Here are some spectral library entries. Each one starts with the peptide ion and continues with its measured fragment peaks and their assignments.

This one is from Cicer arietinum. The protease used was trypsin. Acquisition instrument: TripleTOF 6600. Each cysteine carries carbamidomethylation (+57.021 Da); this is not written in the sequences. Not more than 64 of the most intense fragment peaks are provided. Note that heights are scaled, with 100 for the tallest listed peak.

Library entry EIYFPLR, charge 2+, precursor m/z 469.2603
102.057 3
120.080 18 imm(F)
129.064 6
136.075 44 imm(Y)
170.120 4
175.119 16 y1+
183.149 3
197.129 17
215.139 46 a2+
225.126 4 b2-H2O+
243.132 6 b2+
271.181 3
283.145 16 YF-CO internal
288.195 3
311.140 4 YF internal
367.246 4 y3-H2O+
368.229 12 y3-NH3+
369.241 3
385.255 100 y3+
388.184 12 b3-H2O+
406.197 4 b3+
507.263 1
529.283 1
532.325 47 y4+
535.266 1
553.278 1
636.385 1
678.356 1 y5-NH3+
695.386 73 y5+
703.393 4
850.459 1
Confidence: 0.95

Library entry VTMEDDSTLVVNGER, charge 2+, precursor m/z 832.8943
128.107 8
133.086 21
157.097 8
158.094 6 y1-NH3+
173.129 25 a2+
175.117 21 y1+
183.112 20 b2-H2O+
201.123 29 b2+
205.103 8
215.084 6 TM-H2O internal
233.097 24 TM internal
261.090 22 ME internal
312.153 6
314.155 29 b3-H2O+
361.181 15 y3+
362.148 6
376.118 19 MED internal
413.164 7
415.257 10
433.206 7
445.184 8
458.206 13 y4-NH3+
461.198 8 b4+
475.224 42 y4+
477.153 7
491.150 10
557.264 10 y5-NH3+
558.222 7 b5-H2O+
574.296 95 y5+
576.236 10 b5+
592.198 7
643.241 4
661.267 4
673.362 71 y6+
689.314 4
691.251 4 b6+
726.256 4
786.448 78 y7+
792.306 6
835.420 51
843.312 5
869.482 5 y8-H2O+
875.356 4
887.494 53 y8+
893.341 4
956.402 7
965.445 6
974.430 8 b9-H2O+
974.531 86 y9+
1055.468 4
1071.546 7 y10-H2O+
1089.559 57 y10+
1168.566 6
1186.558 8 y11-H2O+
1204.586 100 y11+
1250.582 7
1279.617 4
1315.621 18 y12-H2O+
1333.621 84 y12+
1428.640 8
1446.659 6 y13-H2O+
1464.664 72 y13+
1565.724 10 y14+
1575.703 4
Confidence: 0.99

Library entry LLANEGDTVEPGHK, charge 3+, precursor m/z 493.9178
185.126 28
186.092 43
187.145 57
199.181 99 a2+
201.101 14
201.123 14 TV internal
227.172 28 b2+
229.115 28
249.157 28
287.132 28
292.137 28
341.147 14
341.191 28 y3+
421.178 36
438.245 87 y4+
549.279 35 y5-H2O+
567.295 71 y5+
602.798 28
623.773 34
627.790 14
656.298 28
666.292 43
666.362 43 y6+
673.336 28
683.834 43 y13++
767.318 14
767.380 14
882.432 28 y8+
904.376 12
913.421 12
939.468 43 y9+
952.401 12
972.417 12
1016.394 12
1051.502 12
1068.520 13
1253.571 100 y12+
1263.542 36
Confidence: 0.99

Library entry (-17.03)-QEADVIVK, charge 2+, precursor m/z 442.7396
120.081 27
130.082 13
136.080 13
147.113 53 y1+
167.082 13
173.127 20
187.073 13 AD internal
187.105 20
195.076 20
213.090 20 a2+
228.169 20 y2-H2O+
233.163 13
241.086 27 b2+
246.184 53 y2+
279.124 13
286.136 27
312.116 27 b3+
359.268 73 y3+
373.227 13
427.149 60 b4+
458.336 60 y4+
498.221 13 a5+
526.209 40 b5+
529.304 13
573.274 7
573.361 93 y5+
576.287 7
576.328 7
599.776 13
644.396 100 y6+
645.386 13
714.398 13
957.297 6
Confidence: 0.99

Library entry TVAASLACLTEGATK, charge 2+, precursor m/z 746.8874
102.056 10 imm(E)
129.106 10
136.074 10
147.111 10 y1+
173.128 100 a2+
185.130 21 LA internal
186.093 10
187.143 10
196.058 10
201.125 72 b2+
272.159 62 b3+
343.195 15 b4+
344.203 10
345.161 10 LAC internal
376.219 26 y4+
436.251 15
440.211 15 y8++
454.264 15
487.259 10 y5-H2O+
505.266 21 y5+
525.298 10 b6-H2O+
539.310 10
596.229 15
596.339 10 b7-H2O+
606.300 33 y6+
663.337 36
685.367 10
701.377 10 y7-H2O+
719.395 35 y7+
753.418 31
760.382 11
821.343 15
878.399 10
879.419 62 y8+
880.438 10
897.471 11
900.431 10
939.510 10
950.456 67 y9+
957.426 10
960.553 14
1018.513 10
1063.546 21 y10+
1147.698 5
1147.783 5
1150.577 36 y11+
1151.539 10
1177.552 10
1221.614 36 y12+
1260.566 10
1260.661 5
1274.653 10 y13-H2O+
1279.682 10
1292.654 68 y13+
1361.629 5
1361.705 10
1421.546 5
Confidence: 0.99